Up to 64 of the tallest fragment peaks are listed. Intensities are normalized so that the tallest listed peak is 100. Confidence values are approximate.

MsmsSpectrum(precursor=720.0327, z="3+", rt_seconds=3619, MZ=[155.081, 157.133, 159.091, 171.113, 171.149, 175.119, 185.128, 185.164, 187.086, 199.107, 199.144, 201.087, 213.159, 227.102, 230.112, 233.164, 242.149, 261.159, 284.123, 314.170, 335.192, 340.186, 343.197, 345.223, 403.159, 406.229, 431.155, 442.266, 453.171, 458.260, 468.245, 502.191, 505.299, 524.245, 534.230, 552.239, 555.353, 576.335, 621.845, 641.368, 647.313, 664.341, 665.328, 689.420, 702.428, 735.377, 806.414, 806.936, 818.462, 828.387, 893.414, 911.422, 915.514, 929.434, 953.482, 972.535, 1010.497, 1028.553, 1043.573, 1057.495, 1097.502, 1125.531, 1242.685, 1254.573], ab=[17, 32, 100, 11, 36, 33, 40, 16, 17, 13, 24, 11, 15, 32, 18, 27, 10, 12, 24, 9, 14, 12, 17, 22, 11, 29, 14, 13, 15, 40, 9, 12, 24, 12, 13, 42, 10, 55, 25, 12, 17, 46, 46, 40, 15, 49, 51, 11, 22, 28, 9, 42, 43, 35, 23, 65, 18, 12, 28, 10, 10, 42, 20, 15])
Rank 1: EADHVIYTWAGPEIAVASTK [0.99]
Molecular formula: C98H148N24O31; Theoretical neutral mass: 2157.0742 Da; Precursor mass error: +0.9 ppm; Bond coverage: 15 of 19; Neutral mass: 2157.076 Da; Order not fixed by the main ion series: E1-A2, D3-H4, S18-K20
Ions assigned:
m/z 155.081: int GP
m/z 157.133: int IA-CO
m/z 159.091: imm W
m/z 171.113: int AV
m/z 185.128: int IA
m/z 185.164: int VI-CO
m/z 199.107: int PE-CO
m/z 201.087: b2
m/z 213.159: int VI
m/z 227.102: int PE
m/z 242.149: int AVA
m/z 284.123: int GPE
m/z 314.170: int EIA
m/z 335.192: y3
m/z 340.186: int PEI
m/z 406.229: y4
m/z 453.171: b4
m/z 458.260: y9^2
m/z 505.299: y5
m/z 524.245: a5
m/z 534.230: b5-H2O
m/z 552.239: b5
m/z 576.335: y6
m/z 647.313: b6-H2O
m/z 665.328: b6
m/z 689.420: y7
m/z 818.462: y8
m/z 828.387: b7
m/z 911.422: b8-H2O
m/z 915.514: y9
m/z 929.434: b8
m/z 972.535: y10
m/z 1043.573: y11
m/z 1097.502: b9-H2O

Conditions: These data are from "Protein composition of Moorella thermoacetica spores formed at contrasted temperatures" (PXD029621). Source organism: Moorella thermoacetica ATCC 39073. The enzyme used for digestion was trypsin. Acquisition: HCD on Exactive Plus.